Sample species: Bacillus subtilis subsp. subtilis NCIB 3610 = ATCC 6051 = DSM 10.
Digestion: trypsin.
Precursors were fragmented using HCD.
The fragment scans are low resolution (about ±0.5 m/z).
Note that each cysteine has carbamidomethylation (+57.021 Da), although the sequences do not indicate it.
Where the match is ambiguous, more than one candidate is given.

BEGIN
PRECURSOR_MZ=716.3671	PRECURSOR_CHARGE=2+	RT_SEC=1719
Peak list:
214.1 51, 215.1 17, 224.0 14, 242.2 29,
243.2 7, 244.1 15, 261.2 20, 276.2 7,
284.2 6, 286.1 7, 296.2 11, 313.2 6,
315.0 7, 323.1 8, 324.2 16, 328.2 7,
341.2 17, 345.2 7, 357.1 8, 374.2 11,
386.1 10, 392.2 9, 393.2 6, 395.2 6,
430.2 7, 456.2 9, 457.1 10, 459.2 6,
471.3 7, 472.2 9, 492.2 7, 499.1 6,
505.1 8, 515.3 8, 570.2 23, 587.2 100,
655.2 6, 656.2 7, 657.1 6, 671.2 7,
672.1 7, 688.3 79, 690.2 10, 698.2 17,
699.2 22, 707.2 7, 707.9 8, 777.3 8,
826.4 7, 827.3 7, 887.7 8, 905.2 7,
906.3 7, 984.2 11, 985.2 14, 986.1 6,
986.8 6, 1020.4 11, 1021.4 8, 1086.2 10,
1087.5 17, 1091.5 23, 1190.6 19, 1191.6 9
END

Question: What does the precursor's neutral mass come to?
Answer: M = (m/z − 1.00728) × 2 = 1430.720 Da.

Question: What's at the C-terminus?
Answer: Lysine, symbol K.

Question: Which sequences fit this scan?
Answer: QLVADQSGQIMNK
Assignment confidence: firm
Lower-ranked matches: none

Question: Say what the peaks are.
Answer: 214.1 a_2+; 224.0 b_2-H2O+; 242.2 b_2+; 244.1 y_2-NH3+; 261.2 y_2+; 313.2 a_3+; 323.1 b_3-H2O+; 324.2 b_3-NH3+; 341.2 b_3+; 374.2 y_3-H2O+; 392.2 y_3+; 395.2 b_4-NH3+; 505.1 y_4+; 655.2 b_6+; 777.3 y_7+; 1020.4 y_9+; 1021.4 y_9+ isotope; 1091.5 y_10+; 1190.6 y_11+; 1191.6 y_11+ isotope